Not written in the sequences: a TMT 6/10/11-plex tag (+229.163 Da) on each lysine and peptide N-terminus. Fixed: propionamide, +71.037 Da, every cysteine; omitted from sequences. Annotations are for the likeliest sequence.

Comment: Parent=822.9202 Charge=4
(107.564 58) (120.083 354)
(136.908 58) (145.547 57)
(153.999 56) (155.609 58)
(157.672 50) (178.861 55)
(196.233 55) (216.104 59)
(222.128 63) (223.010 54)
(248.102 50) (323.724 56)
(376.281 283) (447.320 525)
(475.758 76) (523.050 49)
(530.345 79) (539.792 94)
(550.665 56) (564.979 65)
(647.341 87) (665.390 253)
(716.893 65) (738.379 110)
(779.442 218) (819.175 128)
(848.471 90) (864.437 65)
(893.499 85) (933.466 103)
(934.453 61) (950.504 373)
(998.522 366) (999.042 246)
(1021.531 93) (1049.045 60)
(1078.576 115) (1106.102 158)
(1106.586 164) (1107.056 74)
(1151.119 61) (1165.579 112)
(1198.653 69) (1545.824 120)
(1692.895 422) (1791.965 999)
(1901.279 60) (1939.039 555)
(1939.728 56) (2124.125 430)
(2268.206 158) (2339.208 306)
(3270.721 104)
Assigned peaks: 376.281: y1 | 447.320: y2 | 665.390: y3 | 779.442: y4 | 950.504: y6 | 475.758: y6²⁺ | 1021.531: y7 | 1078.576: y8 | 539.792: y8²⁺ | 1545.824: b12 | 1692.895: b13 | 1791.965: b14 | 1939.039: b15 | 998.522: b16²⁺ | 2124.125: b17 | 2339.208: b20 | 933.466: y6-NH3 | 120.083: imm F
Candidates, best first: {"SGPFGQIFRPDNFVFGQSGAGNNW[+31.9898]AK": 0.40, "something else": 0.60}
Neutral mass: 3287.652 Da

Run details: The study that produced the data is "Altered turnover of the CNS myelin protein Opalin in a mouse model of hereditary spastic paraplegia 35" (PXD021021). Sample from Mus musculus. The sample: material: brain myelin; mixed conditions: wild type and FA2H knockout at 6, 13 and 17 months. For digestion, trypsin was used. The instrument used was LTQ Orbitrap Velos. Multiply charged fragments may be listed at their singly charged m/z, since the data were charge-deconvoluted.